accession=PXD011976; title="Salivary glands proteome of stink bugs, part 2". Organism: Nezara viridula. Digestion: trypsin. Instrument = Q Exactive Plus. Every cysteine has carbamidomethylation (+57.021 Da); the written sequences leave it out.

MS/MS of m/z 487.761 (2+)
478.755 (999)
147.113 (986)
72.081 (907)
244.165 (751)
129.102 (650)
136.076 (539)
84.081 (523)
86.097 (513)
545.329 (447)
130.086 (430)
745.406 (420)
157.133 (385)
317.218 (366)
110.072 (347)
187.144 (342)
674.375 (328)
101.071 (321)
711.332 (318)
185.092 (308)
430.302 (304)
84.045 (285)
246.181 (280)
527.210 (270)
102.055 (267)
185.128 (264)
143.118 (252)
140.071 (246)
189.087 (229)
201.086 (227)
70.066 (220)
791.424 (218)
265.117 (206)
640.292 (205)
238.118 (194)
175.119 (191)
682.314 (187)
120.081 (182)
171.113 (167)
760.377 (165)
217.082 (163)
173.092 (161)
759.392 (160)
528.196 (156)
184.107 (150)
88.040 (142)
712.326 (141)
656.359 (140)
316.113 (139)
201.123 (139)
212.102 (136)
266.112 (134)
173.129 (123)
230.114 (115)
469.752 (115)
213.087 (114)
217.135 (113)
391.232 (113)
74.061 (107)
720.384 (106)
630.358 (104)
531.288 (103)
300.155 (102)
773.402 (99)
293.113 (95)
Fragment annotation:
mz,ion
72.08,immonium V
74.06,immonium T
84.05,immonium E-18
84.08,immonium K-17
86.10,immonium L/I
88.04,immonium D
101.07,a1
102.06,immonium E
129.10,y1-18
130.09,y1-17
143.12,internal-AV-28
147.11,y1
157.13,internal-IA-28
171.11,internal-AV
173.09,internal-TA
185.13,internal-IA
201.09,internal-AE
212.10,b2-18
213.09,b2-17
230.11,b2
246.18,y2
300.16,internal-DIA
316.11,internal-AED
317.22,y3
430.30,y4
478.76,parent-18(2+)
527.21,b5-18
528.20,b5-17
545.33,y5
640.29,b6-18
656.36,y6-18
674.38,y6
711.33,b7-18
745.41,y7
Best hit: QTAEDIAVK 0.99
Mods: none | Backbone bonds with an ion: 7 of 8 | Protein match: Succinate--CoA ligase [ADP-forming] subunit beta, mitochondrial (NEZAVI_LOCUS10557, A0A9P0HGM9) | Residues: 204-212 | Neutral mass: 973.507 Da | Stretches of unproven order: Q1-T2